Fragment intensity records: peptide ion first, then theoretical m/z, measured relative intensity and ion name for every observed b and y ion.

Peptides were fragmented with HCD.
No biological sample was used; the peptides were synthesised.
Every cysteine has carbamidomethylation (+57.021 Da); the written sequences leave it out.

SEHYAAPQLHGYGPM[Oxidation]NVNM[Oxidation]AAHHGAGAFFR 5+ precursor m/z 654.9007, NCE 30
175.12 5 y1
354.14 16 b3
431.72 8 y8²⁺
442.70 1 b8²⁺
468.22 2 y13³⁺
469.26 2 y3
500.25 9 y9²⁺
501.24 1 y14³⁺
503.57 2 b14³⁺
517.20 5 b4
535.77 5 y10²⁺
552.58 2 b15³⁺
567.77 5 b10²⁺
571.29 14 y11²⁺
588.24 12 b5
596.28 4 b11²⁺
597.31 8 y5
623.62 2 b17³⁺
644.80 12 y12²⁺
659.28 19 b6
668.35 4 y6
677.81 6 b12²⁺
701.83 59 y13²⁺
706.32 100 b13²⁺
725.37 24 y7
751.36 14 y14²⁺
756.33 2 b7
796.37 2 y22³⁺
808.38 9 y15²⁺
828.37 17 b15²⁺
862.43 20 y8
871.41 3 y24³⁺
884.39 2 b8
885.39 19 b16²⁺
997.47 6 b9
999.49 10 y9
1134.53 2 b10

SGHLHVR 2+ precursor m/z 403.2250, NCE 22
145.06 1 b2
175.12 13 y1
274.19 10 y2
282.12 35 b3
331.20 100 y5²⁺
359.71 17 y6²⁺
395.20 16 b4
411.25 40 y3
524.33 47 y4
532.26 6 b5
631.33 8 b6
661.39 3 y5

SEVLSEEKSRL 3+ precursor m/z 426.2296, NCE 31
132.10 2 y1
217.08 56 b2
288.20 3 y2
316.15 5 b3
316.69 4 y5²⁺
375.24 17 y3
381.21 6 y6²⁺
424.73 78 y7²⁺
481.27 50 y8²⁺
503.33 22 y4
530.80 25 y9²⁺
595.32 3 y10²⁺
632.37 35 y5
761.42 25 y6
848.45 100 y7
961.53 16 y8

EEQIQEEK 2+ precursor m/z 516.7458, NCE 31
147.11 86 y1
259.09 13 b2
276.16 32 y2
405.20 49 y3
533.26 100 y4
646.34 87 y5
774.40 51 y6

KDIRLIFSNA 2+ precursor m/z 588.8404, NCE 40
204.10 71 y2
244.13 37 b2
291.13 16 y3
313.70 32 b5²⁺
357.21 21 b3
370.24 42 b6²⁺
443.78 11 b7²⁺
487.30 16 b8²⁺
513.31 74 b4
626.40 71 b5
739.48 100 b6
820.47 18 y7
886.55 50 b7
933.55 47 y8
973.58 39 b8
1048.58 37 y9
1087.63 11 b9